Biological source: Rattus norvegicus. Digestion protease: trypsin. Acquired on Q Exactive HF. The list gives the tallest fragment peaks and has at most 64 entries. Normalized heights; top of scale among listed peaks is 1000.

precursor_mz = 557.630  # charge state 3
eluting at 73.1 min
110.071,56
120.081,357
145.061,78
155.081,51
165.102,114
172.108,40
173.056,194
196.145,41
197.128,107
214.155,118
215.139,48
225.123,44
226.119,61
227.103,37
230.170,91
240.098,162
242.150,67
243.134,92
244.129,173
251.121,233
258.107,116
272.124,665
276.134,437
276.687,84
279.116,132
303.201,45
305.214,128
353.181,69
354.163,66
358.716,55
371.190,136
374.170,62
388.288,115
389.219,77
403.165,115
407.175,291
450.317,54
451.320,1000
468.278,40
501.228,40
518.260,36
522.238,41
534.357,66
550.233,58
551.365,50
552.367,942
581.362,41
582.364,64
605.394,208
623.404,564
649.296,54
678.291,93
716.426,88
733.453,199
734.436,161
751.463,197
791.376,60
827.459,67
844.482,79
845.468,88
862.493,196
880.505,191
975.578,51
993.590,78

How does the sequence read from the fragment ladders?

Neutral precursor mass: 1669.868 Da, from m/z 557.630 at charge 3+.

The y series is read from the C-terminus and starts from water plus a proton (19.018):
y1 451.320: +432.302 = K(+304.21)
y2 552.367: +101.047 = T
y3 623.404: +71.037 = A
y4 751.463: +128.059 = Q
y5 880.505: +129.042 = E
y6 993.590: +113.085 = L/I
Whole peptide (MH+) minus the last y ion: 677.29 = a gap, not read here

b ions in order from the N-terminus, measured from a proton (1.007):
b2 173.056: +172.049 = possibly D + G
b3 272.124: +99.068 = V
b4 403.165: +131.041 = M
b5 550.233: +147.068 = F
b6 678.291: +128.058 = Q
b7 791.376: +113.085 = L/I

What the steps support is [172.049]VMFQLEQATK(tmtpro); they leave the rest open. Mass does not tell L from I, so L stands for either.

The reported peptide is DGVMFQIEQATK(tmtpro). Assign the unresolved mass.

- DG: calculated 172.048, observed 172.049
The whole peptide comes to 1669.867 Da, against 1669.868 measured.

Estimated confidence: 0.99
Matched peaks: imm. F = 120.081, a2 = 145.061, b2 = 173.056, int(QI-CO) = 214.155, int(IE-CO) = 215.139, int(IE-H2O) = 225.123, int(EQ-H2O) = 240.098, int(QI) = 242.150, int(IE) = 243.134, a3 = 244.129, int(MF-CO) = 251.121, int(EQ) = 258.107, b3 = 272.124, int(FQ) = 276.134, y2++ = 276.687, int(MF) = 279.116, y3-H2O++ = 303.201, intact tag = 305.214, int(QIE-H2O) = 353.181, int(QIE) = 371.190, int(FQI) = 389.219, b4 = 403.165, int(MFQ) = 407.175, y1 = 451.320, int(FQIE) = 518.260, a5 = 522.238, y2-H2O = 534.357, b5 = 550.233, y2 = 552.367, y3-H2O = 605.394, y3 = 623.404, b6 = 678.291, y4-H2O = 733.453, y4-NH3 = 734.436, y4 = 751.463, b7 = 791.376, y5-H2O = 862.493, y5 = 880.505, y6-H2O = 975.578, y6 = 993.590